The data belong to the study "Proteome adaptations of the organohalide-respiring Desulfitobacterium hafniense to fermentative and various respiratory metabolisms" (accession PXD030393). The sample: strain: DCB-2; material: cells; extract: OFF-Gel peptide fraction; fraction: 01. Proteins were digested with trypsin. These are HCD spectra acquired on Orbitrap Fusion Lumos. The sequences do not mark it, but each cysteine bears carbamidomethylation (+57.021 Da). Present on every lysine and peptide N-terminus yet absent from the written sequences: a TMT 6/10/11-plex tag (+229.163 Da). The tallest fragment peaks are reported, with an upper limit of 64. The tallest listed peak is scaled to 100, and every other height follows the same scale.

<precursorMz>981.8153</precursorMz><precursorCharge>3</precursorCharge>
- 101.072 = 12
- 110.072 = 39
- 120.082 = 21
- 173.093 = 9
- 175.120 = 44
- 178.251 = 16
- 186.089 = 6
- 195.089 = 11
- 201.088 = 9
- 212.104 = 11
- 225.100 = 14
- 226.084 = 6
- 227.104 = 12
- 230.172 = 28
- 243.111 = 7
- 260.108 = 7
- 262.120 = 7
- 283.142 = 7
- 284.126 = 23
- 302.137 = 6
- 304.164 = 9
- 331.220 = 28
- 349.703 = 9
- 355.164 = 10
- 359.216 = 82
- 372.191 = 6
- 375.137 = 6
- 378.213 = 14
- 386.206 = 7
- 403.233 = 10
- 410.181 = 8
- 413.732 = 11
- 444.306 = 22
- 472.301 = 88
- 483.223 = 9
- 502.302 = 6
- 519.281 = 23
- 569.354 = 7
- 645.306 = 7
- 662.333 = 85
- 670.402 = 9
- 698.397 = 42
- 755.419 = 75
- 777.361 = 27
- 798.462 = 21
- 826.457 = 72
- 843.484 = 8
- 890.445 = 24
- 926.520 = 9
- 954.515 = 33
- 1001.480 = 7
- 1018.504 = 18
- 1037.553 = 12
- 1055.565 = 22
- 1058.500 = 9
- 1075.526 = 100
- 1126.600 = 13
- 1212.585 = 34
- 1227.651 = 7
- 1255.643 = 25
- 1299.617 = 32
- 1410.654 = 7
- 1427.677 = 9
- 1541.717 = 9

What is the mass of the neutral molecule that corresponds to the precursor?
Taking the proton mass 1.00728 off the m/z and then multiplying by 3 gives 2942.424 Da.

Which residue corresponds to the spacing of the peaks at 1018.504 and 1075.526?
Gap: 57.022 | Match: glycine (G) | Residue mass: 57.021

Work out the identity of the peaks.
101.072 immonium Q; 110.072 immonium H; 120.082 immonium F; 173.093 int(TA); 175.120 y1; 186.089 int(GQ); 195.089 int(HG); 201.088 int(AE); 225.100 int(SH); 227.104 int(PE); 230.172 intact tag; 243.111 int(NQ); 260.108 int(CV); 262.120 int(FN); 284.126 int(PEG); 302.137 int(TAE); 304.164 y2; 331.220 a1; 355.164 int(PEGA); 359.216 b1; 372.191 int(AQTA); 375.137 int(DCV); 386.206 y3-NH3; 403.233 y3; 410.181 int(QSHG); 444.306 a2; 472.301 b2; 483.223 int(PEGAQ); 502.302 y4; 569.354 b3; 645.306 y5-NH3; 662.333 y5; 670.402 a4; 698.397 b4; 755.419 b5; 777.361 y6; 798.462 a6; 826.457 b6; 890.445 y7; 926.520 a7; 954.515 b7; 1001.480 y8-NH3; 1018.504 y8; 1037.553 b8-H2O; 1055.565 b8; 1058.500 y9-NH3; 1075.526 y9; 1126.600 b9; 1212.585 y10; 1227.651 a10; 1255.643 b10; 1299.617 y11; 1410.654 y12-NH3; 1427.677 y12; 1541.717 y13

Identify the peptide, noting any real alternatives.
1) ELPEGAQTAEFNQSHGQIDCVVER (prob. 0.99)

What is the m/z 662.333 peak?
m/z 662.333 = y5; the last 5 residues (CVVER), charge 1+.

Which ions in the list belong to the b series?
b1, b2, b3, b4, b5, b6, b7, b8, b9 and b10.

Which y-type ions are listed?
y1, y2, y3, y4, y5, y6, y7, y8, y9, y10, y11, y12 and y13.